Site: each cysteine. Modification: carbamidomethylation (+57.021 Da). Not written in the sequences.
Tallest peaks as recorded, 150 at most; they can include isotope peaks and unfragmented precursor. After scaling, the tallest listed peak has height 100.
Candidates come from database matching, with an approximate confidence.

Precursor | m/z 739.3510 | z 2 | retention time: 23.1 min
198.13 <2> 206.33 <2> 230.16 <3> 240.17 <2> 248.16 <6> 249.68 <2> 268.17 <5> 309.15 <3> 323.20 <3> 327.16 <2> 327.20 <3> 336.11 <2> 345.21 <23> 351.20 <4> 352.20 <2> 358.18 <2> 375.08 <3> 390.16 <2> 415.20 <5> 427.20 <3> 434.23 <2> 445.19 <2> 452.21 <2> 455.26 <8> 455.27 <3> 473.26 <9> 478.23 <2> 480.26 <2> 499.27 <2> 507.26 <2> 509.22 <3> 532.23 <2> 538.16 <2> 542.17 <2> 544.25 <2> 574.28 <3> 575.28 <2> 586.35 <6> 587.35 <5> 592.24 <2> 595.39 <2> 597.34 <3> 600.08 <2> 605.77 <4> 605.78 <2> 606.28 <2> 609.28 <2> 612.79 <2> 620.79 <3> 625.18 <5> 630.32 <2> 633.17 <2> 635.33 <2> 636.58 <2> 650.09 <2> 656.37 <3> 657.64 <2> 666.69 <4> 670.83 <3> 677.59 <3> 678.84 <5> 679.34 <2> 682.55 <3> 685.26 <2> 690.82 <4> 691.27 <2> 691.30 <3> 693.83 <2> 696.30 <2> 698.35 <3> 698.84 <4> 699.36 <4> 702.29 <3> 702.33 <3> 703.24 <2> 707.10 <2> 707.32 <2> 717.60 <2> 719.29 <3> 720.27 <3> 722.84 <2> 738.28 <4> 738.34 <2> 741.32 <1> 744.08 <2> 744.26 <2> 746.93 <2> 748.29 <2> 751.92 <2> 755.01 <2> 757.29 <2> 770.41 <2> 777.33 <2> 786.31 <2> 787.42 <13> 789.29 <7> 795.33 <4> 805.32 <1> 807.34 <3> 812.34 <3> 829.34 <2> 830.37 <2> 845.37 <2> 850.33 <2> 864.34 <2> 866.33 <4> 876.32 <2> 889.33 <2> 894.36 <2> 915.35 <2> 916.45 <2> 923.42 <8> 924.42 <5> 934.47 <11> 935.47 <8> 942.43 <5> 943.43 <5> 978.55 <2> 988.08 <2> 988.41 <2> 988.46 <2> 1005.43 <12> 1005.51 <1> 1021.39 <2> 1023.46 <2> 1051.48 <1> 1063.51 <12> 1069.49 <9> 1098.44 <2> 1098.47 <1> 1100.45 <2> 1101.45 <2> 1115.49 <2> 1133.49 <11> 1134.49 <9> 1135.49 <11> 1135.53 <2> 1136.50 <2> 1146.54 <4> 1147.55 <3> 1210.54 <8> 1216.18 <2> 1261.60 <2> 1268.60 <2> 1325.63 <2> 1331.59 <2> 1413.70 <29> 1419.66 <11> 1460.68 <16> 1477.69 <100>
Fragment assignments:
  248.16 y2 +TK
  345.21 y3 +P
  473.26 y4 +Q
  586.35 y5 +I
  787.42 y7 +NS
  934.47 y8 +M[Oxidation]
  1063.51 y9 +E
  1210.54 y10 +M[Oxidation]
  605.78 y10 2+
  268.17 b3 +GPI
  415.20 b4 +M[Oxidation]
  544.25 b5 +E
  691.27 b6 +M[Oxidation]
  805.32 b7 +N
  1005.43 b9 +SI
  1133.49 b10 +Q
  1331.59 b12 +PT
  327.20 y3-H2O
  455.26 y4-H2O
  656.37 y6-NH3
  770.41 y7-NH3
  916.45 y8-H2O
  1146.54 y10-CH4SO
  702.33 y12-NH3 2+
  741.32 b7-CH4SO
  988.41 b9-NH3
  1069.49 b10-CH4SO
  1115.49 b10-H2O
  240.17 a3
  777.33 a7
  1477.69 p
  309.15 internal QPT-H2O
  327.16 internal QPT
  358.18 internal PIM[Oxidation]
  538.16 internal M[Oxidation]EM[Oxidation]N
  748.29 internal PIM[Oxidation]EM[Oxidation]N
  935.47 y8 M+1
  1134.49 b10 M+1
  1135.49 b10 M+2
  1147.55 y10-CH4SO M+1
Best match: GPIM[Oxidation]EM[Oxidation]NSIQPTK
Chance of being right: 99%
Mods: oxidation on M4 and oxidation on M6
Formula: C61H104N16O22S2
Precursor mass error: -5.3 ppm
Explained intensity: 49%
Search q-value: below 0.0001
Taxon: Bos taurus
Residues whose order the peaks leave open: G1-I3

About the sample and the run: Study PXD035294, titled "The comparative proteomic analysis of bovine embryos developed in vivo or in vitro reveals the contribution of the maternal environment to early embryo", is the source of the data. The specimen is from Bos taurus. The enzyme used for digestion was trypsin. The spectra were recorded on timsTOF.